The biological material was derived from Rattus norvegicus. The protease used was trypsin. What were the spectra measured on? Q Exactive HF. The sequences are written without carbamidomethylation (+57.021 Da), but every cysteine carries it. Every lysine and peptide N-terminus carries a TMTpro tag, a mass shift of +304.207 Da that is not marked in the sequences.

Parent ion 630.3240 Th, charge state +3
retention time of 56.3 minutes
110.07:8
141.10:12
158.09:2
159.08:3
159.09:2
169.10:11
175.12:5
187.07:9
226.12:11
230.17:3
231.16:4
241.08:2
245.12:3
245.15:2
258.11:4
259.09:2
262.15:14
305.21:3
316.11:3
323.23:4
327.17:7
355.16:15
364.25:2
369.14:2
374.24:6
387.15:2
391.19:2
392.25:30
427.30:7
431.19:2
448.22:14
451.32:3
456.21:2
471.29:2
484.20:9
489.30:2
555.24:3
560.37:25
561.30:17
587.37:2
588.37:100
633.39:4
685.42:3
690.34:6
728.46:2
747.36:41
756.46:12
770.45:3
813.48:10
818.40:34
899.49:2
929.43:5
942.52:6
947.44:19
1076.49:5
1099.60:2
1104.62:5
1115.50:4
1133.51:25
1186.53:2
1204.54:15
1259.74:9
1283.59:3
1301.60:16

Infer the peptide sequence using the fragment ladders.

Precursor m/z 630.3240, charge 3+, neutral mass 1887.950 Da.

y ladder from the C-terminus, baseline water + proton = 19.018:
y1 175.12: +156.10 = R
y2 262.15: +87.03 = S
y3 391.19: +129.04 = E
y4 448.22: +57.03 = G
y5 561.30: +113.08 = L/I
y6 690.34: +129.04 = E
y7 747.36: +57.02 = G
y8 818.40: +71.04 = A
y9 947.44: +129.04 = E
y10 1076.49: +129.05 = E
y11 1133.51: +57.02 = G
y12 1204.54: +71.03 = A
y13 1301.60: +97.06 = P
Mass difference, last y ion to MH+: 587.36 = maybe P + W, after taking off the terminal +304.21; order not shown

b ladder from the N-terminus, baseline proton = 1.007:
b1 392.25: +391.24 = S with the terminal +304.21
b2 489.30: +97.05 = P
b3 588.37: +99.07 = V
b4 685.42: +97.05 = P
b5 756.46: +71.04 = A
b6 813.48: +57.02 = G
b7 942.52: +129.04 = E

Result: SPVPAGEEAGELGESR, 1887.950 Da (calculated). The steps do not tell L from I, so the letters chosen there are not shown by the ladders.

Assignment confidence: confident
Labelled peaks: 141.10 internal PA-CO | 158.09 y1-NH3+ | 159.08 internal GE-CO | 169.10 internal PA | 175.12 y1+ | 187.07 internal GE | 226.12 internal PAG | 241.08 internal EE-H2O | 245.12 y2-NH3+ | 258.11 internal AGE | 259.09 internal EE | 262.15 y2+ | 305.21 tag ion | 316.11 internal GEE | 355.16 internal PAGE | 364.25 a1+ | 387.15 internal AGEE | 391.19 y3+ | 392.25 b1+ | 431.19 y4-NH3+ | 448.22 y4+ | 471.29 b2-H2O+ | 484.20 internal PAGEE | 489.30 b2+ | 555.24 internal PAGEEA | 560.37 a3+ | 561.30 y5+ | 588.37 b3+ | 685.42 b4+ | 690.34 y6+ | 728.46 a5+ | 747.36 y7+ | 756.46 b5+ | 813.48 b6+ | 818.40 y8+ | 929.43 y9-H2O+ | 942.52 b7+ | 947.44 y9+ | 1076.49 y10+ | 1115.50 y11-H2O+ | 1133.51 y11+ | 1186.53 y12-H2O+ | 1204.54 y12+ | 1283.59 y13-H2O+ | 1301.60 y13+